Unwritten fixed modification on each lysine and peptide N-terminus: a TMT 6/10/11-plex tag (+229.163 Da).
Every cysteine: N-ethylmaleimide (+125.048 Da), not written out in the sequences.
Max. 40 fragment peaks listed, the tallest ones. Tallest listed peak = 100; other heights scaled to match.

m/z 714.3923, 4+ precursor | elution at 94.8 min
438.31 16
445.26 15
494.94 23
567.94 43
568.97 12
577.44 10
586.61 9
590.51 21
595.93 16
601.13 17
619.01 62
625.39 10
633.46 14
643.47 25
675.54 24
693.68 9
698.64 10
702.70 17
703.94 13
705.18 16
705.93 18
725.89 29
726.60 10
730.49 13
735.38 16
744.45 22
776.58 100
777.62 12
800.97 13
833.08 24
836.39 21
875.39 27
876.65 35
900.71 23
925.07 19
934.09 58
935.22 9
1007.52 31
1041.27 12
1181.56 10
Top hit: GSAPSDMLDSLTTIPELKDHLR
Est. probability: 90%
Alternatives: nothing close
Molecular formula: C118[13C]8H210N30[15N]2O40S
Calculated mass: 2853.5312 Da
Mass error: +3.1 ppm
Explained intensity: 51%
Backbone bonds with an ion: 10 of 21
Measured neutral mass: 2853.540 Da
Marked peaks: 445.26 = b3, 619.01 = y8++, 643.47 = b11-H2O++, 675.54 = y9++, 702.70 = b12++, 725.89 = y10++, 744.45 = b6, 776.58 = y11++, 800.97 = b14-H2O++, 833.08 = y12++, 875.39 = b7, 876.65 = y13++, 934.09 = y14++

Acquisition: Sample source (organism): Mus musculus. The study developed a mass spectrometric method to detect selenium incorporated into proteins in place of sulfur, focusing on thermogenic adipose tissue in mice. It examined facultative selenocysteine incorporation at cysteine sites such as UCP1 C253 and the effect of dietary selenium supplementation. The peptides come from proteins digested with trypsin. Instrument: LTQ Orbitrap Velos; fragmentation: CID. Fragment m/z values are accurate only to about 0.5.